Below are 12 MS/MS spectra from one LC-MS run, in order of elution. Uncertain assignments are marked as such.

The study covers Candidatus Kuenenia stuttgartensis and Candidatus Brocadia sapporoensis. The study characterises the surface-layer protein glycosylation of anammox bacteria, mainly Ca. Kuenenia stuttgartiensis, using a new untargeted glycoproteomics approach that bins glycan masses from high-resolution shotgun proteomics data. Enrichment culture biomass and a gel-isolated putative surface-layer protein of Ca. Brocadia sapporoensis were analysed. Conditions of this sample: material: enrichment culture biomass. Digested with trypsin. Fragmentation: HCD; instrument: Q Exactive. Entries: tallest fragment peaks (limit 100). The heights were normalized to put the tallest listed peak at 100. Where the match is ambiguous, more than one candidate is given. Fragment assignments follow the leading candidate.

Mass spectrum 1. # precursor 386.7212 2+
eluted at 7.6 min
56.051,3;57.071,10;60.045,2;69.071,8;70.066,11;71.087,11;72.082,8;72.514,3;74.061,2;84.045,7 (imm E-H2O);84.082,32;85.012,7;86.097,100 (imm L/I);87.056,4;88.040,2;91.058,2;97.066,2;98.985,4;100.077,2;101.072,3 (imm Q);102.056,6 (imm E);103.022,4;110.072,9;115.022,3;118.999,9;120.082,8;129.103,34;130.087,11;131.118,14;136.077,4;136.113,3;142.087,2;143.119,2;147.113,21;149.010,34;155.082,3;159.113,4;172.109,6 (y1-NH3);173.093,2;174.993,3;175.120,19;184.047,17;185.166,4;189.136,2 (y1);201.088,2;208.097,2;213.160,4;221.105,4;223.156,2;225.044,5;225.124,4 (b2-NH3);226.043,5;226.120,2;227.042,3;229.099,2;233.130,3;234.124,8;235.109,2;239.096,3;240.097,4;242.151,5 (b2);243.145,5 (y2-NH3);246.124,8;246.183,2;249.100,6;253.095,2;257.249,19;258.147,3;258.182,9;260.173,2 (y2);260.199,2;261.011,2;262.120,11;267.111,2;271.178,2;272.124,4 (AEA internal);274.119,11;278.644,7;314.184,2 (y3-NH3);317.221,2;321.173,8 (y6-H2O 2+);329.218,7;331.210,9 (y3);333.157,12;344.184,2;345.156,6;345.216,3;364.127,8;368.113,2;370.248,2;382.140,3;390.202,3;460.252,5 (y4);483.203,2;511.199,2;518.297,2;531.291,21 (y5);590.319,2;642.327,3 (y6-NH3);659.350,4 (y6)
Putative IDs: {"IQAEAAR(+14.02)": "medium"}

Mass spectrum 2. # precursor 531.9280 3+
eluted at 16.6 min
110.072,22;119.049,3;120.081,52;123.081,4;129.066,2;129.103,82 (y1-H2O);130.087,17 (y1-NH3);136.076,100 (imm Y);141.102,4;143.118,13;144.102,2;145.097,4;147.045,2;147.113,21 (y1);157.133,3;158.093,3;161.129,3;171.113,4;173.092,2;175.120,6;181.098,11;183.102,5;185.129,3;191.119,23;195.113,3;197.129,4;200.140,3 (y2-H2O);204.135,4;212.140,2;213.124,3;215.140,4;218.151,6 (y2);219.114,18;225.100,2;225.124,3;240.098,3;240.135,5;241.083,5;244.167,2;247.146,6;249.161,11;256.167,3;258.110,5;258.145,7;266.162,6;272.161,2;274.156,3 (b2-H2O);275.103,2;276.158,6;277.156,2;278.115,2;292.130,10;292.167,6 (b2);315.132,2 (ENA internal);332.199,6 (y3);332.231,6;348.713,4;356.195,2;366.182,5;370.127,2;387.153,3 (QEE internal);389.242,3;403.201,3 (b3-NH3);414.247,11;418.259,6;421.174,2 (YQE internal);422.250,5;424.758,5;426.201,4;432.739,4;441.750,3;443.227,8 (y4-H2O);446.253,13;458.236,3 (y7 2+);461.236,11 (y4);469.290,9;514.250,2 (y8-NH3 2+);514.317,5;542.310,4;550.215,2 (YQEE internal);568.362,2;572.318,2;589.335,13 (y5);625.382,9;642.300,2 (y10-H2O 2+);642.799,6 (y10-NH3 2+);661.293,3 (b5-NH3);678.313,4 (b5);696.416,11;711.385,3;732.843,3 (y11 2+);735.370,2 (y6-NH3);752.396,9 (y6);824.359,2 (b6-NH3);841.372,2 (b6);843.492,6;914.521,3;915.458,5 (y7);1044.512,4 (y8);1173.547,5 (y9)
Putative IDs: {"KYQEEYYKENAK as its M+1 isotope": "high"}
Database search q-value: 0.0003; Protein: Cytochrome c family protein (KsCSTR_29640, Q1Q5N8); Protein positions: 33-44; Order not shown by the fragments: none

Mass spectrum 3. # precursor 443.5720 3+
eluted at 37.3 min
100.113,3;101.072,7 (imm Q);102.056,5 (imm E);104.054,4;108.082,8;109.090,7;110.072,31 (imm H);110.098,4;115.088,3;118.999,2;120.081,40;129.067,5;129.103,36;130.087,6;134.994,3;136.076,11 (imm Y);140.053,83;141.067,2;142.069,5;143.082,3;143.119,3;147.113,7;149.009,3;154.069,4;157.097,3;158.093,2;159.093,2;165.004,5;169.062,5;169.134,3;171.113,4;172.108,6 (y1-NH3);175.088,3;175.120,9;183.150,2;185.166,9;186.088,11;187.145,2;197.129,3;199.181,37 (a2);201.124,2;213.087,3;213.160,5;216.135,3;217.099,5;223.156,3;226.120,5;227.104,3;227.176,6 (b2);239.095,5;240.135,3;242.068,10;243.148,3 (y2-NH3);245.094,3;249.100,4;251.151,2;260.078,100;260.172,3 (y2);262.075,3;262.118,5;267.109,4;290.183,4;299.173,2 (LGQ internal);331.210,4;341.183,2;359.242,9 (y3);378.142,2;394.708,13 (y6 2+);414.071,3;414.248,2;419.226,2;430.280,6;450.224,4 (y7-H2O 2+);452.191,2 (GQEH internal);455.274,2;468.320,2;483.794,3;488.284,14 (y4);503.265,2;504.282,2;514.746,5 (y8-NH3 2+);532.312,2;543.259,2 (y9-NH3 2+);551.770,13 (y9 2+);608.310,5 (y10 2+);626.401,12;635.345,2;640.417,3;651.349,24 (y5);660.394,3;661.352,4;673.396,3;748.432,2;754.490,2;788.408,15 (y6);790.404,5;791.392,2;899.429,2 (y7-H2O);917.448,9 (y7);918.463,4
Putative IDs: {"ILGQEHYEVAR(+14.02)": "low"}

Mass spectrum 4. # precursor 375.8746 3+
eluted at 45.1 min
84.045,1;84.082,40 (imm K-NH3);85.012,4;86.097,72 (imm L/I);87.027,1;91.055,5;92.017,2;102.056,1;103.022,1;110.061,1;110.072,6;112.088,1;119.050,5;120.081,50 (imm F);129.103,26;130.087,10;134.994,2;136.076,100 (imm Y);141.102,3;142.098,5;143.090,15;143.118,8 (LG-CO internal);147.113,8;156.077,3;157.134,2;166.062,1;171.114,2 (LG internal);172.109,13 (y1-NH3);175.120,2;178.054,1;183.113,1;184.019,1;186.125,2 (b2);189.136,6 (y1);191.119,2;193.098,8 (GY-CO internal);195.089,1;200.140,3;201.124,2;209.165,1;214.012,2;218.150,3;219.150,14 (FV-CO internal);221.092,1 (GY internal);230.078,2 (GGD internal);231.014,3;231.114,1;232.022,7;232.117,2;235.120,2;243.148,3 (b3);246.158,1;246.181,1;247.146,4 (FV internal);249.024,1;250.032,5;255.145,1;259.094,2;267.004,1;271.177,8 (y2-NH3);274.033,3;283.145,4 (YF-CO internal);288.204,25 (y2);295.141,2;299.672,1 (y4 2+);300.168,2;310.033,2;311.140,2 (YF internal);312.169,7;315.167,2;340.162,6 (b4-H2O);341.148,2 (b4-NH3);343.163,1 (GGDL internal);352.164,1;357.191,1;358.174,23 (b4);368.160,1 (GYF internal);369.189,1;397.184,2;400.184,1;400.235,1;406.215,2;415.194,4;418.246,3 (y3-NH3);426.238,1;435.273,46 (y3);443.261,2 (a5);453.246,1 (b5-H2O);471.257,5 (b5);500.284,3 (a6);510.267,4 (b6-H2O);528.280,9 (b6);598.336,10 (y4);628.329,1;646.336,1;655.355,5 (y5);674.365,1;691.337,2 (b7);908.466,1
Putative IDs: {"KGGDLGYFVR(+14.02)": "fairly high"}
Error: +3.7 ppm; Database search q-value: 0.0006; Protein: peptidylprolyl isomerase (surA, Q1PW67); Protein positions: 246-255; Order not shown by the fragments: K1-G2

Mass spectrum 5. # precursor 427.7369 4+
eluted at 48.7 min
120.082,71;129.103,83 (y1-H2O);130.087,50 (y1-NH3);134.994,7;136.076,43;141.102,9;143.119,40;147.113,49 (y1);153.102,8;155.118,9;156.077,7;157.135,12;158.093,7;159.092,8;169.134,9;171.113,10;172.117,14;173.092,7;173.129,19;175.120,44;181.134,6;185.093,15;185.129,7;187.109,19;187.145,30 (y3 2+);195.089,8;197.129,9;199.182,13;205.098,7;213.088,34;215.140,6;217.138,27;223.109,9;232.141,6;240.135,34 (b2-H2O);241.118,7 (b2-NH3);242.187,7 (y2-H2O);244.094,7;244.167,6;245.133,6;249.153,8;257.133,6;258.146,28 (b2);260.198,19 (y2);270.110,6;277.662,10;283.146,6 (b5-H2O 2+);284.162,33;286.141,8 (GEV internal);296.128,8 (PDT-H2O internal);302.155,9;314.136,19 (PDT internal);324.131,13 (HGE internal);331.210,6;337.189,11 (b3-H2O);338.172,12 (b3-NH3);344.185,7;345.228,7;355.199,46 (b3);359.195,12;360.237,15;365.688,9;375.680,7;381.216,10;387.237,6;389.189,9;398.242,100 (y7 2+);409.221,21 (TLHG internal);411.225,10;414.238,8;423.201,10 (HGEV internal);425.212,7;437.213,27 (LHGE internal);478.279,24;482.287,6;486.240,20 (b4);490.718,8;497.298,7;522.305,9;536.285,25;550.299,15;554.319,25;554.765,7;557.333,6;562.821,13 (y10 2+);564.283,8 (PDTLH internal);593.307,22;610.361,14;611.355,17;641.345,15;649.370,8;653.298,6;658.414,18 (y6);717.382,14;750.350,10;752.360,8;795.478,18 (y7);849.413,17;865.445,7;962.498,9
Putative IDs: {"KEPMPDTLHGEVLLK as its M+1 isotope": "high"}
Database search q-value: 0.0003; Protein: Aconitate hydratase A (acnA, Q1Q0V3); Protein positions: 458-472; Order not shown by the fragments: K1-E2, D6-L8, G10-V12

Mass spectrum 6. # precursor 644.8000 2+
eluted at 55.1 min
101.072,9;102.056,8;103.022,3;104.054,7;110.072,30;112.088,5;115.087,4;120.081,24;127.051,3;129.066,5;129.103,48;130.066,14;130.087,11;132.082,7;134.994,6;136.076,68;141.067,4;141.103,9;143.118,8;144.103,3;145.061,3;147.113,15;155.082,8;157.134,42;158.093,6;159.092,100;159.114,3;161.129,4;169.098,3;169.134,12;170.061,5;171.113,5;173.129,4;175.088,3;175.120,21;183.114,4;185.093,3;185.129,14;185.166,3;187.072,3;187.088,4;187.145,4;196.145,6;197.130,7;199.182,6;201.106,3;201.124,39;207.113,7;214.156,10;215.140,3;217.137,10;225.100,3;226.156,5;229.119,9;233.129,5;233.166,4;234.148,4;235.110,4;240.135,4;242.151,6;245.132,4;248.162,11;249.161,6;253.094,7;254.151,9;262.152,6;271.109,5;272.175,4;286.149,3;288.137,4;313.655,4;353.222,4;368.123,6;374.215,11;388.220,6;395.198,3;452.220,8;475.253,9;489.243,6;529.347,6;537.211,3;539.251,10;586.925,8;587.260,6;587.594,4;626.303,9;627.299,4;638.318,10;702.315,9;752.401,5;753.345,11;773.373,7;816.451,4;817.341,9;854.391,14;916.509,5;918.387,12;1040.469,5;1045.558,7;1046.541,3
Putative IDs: no reliable match

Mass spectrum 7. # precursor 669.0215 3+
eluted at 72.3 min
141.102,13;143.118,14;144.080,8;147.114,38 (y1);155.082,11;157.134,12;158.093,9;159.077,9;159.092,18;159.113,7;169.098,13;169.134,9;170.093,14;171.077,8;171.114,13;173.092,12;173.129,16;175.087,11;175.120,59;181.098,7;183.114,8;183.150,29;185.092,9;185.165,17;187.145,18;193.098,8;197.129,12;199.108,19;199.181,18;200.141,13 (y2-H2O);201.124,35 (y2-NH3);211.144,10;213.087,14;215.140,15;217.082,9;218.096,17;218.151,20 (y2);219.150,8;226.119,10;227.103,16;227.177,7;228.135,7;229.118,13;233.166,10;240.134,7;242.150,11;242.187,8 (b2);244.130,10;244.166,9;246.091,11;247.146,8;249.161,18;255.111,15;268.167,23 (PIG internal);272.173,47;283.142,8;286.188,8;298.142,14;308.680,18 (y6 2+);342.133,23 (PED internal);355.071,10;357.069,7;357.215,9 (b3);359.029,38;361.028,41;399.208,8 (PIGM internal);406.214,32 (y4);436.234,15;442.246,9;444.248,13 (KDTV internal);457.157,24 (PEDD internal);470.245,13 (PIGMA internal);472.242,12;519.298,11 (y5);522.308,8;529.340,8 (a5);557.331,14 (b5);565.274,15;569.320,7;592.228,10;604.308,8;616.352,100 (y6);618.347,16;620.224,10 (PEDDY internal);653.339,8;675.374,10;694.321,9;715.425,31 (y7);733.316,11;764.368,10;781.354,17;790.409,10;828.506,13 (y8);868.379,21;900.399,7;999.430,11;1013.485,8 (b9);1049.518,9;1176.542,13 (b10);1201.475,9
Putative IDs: {"IKDTVPEDDYIVPIGMAK as its M+1 isotope": "high"}
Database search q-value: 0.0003; Order not shown by the fragments: I1-K2, T4-V5, P6-D9, G15-M16

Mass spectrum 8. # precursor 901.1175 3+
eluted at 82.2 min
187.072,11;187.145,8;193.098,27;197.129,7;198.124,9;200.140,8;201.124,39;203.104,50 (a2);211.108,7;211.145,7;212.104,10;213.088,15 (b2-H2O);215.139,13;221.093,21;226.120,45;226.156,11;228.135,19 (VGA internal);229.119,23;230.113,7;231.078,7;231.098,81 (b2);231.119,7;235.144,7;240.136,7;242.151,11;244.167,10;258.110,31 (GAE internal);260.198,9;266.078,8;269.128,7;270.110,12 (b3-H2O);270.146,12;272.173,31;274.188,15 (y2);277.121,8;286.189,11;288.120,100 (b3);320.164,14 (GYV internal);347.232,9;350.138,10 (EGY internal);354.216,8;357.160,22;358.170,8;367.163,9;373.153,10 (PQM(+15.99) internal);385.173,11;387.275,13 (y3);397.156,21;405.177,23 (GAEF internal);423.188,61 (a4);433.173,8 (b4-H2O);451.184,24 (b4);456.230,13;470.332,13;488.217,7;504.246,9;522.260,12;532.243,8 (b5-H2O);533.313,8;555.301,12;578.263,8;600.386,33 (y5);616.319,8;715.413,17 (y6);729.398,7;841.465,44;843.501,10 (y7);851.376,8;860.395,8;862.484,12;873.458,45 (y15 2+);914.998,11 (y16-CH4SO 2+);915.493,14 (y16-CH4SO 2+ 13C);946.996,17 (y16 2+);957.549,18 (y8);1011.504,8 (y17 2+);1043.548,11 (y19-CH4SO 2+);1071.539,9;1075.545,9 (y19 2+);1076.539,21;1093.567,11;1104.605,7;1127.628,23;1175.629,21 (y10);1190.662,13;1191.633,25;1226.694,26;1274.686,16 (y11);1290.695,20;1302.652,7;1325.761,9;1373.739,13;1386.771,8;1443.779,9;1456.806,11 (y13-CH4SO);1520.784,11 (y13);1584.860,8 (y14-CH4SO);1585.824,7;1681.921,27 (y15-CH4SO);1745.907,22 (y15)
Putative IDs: {"TEGYVGAEFPQM(+15.99)VVSMNKDNVIVR as its M+2 isotope": "medium", "TEGYVGAEFPQMVVSM(+15.99)NKDNVIVR as its M+2 isotope": "very low"}
These differ only in where the modification sits.

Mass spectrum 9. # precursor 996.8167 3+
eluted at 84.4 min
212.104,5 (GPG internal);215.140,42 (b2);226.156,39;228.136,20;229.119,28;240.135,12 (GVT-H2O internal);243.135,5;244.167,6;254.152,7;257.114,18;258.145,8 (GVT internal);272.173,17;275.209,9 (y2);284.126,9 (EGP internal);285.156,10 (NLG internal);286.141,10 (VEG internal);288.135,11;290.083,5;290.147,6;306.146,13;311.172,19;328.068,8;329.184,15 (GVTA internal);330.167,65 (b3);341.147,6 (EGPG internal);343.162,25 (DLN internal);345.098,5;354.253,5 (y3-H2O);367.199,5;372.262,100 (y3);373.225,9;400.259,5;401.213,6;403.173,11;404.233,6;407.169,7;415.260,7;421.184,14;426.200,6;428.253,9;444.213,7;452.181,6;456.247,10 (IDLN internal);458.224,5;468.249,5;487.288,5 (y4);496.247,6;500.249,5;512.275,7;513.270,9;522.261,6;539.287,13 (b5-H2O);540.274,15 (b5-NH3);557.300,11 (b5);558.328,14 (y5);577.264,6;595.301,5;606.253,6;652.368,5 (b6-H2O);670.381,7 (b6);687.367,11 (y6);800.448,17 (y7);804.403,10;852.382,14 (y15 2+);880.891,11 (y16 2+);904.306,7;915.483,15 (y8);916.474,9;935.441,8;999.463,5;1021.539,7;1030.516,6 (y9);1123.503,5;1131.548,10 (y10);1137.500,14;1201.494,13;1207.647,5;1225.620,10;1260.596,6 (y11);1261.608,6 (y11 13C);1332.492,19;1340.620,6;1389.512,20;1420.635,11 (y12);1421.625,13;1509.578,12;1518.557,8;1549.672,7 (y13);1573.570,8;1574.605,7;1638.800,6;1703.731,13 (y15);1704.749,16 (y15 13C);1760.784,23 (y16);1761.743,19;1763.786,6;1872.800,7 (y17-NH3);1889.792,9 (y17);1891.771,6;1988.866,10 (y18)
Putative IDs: {"TIDLNLGVTAVEGPGEC(+57.02)ETDDIEADPKK as its M+2 isotope": "high"}
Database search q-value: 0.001; Order not shown by the fragments: T1-I2, L4-N5, G7-A10, P14-G15

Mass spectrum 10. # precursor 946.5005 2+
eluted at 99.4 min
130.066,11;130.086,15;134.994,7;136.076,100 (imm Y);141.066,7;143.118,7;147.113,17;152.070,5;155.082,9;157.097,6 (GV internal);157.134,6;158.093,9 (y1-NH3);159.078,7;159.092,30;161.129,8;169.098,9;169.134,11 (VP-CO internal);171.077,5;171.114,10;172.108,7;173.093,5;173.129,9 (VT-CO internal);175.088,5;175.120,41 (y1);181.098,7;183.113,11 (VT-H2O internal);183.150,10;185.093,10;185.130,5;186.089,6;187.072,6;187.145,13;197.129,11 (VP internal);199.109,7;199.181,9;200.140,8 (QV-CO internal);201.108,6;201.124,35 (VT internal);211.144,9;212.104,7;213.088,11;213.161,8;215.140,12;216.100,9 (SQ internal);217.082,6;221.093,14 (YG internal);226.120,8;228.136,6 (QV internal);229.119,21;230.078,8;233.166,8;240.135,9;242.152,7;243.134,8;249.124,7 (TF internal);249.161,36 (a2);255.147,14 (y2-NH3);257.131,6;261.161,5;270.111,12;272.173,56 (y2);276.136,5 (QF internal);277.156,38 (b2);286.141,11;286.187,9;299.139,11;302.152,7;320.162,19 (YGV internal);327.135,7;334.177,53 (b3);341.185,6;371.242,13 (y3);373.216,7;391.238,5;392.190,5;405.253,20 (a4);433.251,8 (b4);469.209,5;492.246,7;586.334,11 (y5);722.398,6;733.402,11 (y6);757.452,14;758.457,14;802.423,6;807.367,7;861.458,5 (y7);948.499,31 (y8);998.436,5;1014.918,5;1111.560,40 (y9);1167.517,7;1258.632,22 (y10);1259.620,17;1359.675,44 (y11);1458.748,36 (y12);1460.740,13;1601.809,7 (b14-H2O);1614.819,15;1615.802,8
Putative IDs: {"IYGVVTFYSQFSQVPR as its M+1 isotope": "high"}
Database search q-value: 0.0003; Protein: Similar to nuoE subunit of the NADH:ubiquinone oxidoreductase (nuoE, Q1PYY2); Protein positions: 66-81; Order not shown by the fragments: I1-Y2, S12-Q13

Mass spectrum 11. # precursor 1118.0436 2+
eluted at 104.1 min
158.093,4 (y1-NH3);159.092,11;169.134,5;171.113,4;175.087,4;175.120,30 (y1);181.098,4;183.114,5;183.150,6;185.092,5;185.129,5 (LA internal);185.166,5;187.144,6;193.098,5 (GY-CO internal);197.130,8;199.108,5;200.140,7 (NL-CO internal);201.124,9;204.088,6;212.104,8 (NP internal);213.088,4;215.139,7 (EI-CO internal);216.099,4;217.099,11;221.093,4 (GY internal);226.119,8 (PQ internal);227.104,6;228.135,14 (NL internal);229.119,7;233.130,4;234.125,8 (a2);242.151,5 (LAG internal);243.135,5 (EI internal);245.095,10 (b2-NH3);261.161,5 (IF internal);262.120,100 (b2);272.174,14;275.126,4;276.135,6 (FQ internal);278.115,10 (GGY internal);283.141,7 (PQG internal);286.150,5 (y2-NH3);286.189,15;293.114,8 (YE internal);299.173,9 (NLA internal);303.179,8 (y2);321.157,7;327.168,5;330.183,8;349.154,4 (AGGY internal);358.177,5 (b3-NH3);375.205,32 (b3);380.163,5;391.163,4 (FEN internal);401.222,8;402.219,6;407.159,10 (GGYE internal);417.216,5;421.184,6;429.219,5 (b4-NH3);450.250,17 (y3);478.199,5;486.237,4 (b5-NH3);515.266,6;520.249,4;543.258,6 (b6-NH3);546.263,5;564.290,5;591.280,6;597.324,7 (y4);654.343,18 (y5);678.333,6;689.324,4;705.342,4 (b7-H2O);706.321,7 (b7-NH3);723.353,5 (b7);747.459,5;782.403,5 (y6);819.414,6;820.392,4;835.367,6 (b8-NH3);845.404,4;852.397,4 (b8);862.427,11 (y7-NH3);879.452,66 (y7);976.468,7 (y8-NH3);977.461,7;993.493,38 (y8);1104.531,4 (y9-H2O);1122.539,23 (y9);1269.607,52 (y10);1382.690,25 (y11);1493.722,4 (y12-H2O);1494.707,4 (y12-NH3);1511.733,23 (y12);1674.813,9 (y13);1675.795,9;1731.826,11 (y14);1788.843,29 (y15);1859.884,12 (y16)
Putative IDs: {"FNLAGGYEIFENPQGFFQR as its M+1 isotope": "high"}
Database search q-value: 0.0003; Protein: Exported protein (KsCSTR_12640, Q1Q0F7); Protein positions: 233-251; Order not shown by the fragments: F1-N2

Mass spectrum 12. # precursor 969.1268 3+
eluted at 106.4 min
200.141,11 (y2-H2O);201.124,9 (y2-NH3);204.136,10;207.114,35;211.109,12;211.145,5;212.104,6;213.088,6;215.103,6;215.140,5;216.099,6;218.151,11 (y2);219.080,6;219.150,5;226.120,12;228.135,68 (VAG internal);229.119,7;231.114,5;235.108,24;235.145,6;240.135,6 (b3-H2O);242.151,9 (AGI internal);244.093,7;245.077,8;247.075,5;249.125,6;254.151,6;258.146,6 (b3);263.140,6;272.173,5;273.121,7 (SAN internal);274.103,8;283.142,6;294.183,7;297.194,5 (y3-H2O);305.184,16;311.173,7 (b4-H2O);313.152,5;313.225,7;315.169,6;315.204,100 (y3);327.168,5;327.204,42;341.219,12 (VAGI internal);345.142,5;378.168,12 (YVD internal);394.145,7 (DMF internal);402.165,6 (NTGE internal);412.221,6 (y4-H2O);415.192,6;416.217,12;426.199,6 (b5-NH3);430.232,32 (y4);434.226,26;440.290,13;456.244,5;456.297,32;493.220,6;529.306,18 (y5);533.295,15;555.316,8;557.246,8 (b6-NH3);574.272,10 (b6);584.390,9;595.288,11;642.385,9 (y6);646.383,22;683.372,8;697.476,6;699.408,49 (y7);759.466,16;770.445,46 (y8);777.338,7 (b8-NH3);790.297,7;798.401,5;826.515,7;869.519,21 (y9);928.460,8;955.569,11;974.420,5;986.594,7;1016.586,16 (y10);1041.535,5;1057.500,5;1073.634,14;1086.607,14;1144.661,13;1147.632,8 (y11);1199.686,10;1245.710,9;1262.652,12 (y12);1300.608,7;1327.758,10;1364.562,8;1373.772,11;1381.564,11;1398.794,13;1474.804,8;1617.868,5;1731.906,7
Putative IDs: {"GLSANMGYNANTGEYVDMFVAGIVDPAK as its M+1 isotope": "low", "GLSANMGYNAN(+0.98)TGEYVDMFVAGIVDPAK": "very low", "GLSANMGYN(+0.98)ANTGEYVDMFVAGIVDPAK": "very low"}
Either deamidation, or the instrument picked a heavier isotope.
Protein: Chaperonin GroEL (groEL, Q1PY41); Protein positions: 472-499